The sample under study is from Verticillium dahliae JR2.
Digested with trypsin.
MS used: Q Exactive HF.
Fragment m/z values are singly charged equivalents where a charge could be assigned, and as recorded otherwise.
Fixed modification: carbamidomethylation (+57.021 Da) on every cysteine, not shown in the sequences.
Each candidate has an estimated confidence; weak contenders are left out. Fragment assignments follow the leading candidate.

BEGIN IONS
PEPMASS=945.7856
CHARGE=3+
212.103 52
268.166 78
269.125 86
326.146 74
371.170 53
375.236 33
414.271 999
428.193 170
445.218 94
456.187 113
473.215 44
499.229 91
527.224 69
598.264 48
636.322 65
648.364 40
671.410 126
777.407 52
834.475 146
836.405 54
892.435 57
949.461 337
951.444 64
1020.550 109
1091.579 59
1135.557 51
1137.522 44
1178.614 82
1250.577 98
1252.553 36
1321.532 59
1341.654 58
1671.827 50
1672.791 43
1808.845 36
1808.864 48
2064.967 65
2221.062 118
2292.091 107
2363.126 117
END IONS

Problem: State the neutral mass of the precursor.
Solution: 2834.335 Da, found by subtracting 1.00728 from the m/z and multiplying the difference by 3.

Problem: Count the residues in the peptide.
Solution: The peptide is 28 residues long.

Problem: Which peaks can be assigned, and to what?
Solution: y4 414.271 | y7 +GSI 671.410 | y8 +Y 834.475 | y9 +W 1020.550 | y10 +A 1091.579 | y11 +S 1178.614 | y15^2 836.405 | y16 +H 1808.864 | y19 +GAQ 2064.967 | y21 +GV 2221.062 | y22 +A 2292.091 | y23 +A 2363.126 | b3 +GPN 269.125 | b4 +G 326.146 | b5 +F 473.215 | b5-17 456.187 | b6-17 527.224 | b7-17 598.264 | a5 445.218 | internal PN 212.103 | internal IPG 268.166

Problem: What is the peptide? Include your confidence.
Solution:
1. GPNGFAAGVGAQHSQDYSAWYGSIPGLK, 99%

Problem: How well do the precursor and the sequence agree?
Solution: The m/z calculates to 945.7877, so the error is -2.2 ppm.

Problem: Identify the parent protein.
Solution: Pyruvate dehydrogenase E1 component subunit beta (BJF96_g3642, A0A2J8DTF1), residues 165 to 192.

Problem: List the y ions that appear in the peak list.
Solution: y4, y7, y8, y9, y10, y11, y15, y16, y19, y21, y22 and y23.

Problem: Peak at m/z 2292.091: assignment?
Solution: m/z 2292.091 is labelled y22, which refers to the last 22 residues (AGVGAQHSQDYSAWYGSIPGLK), charge 1+.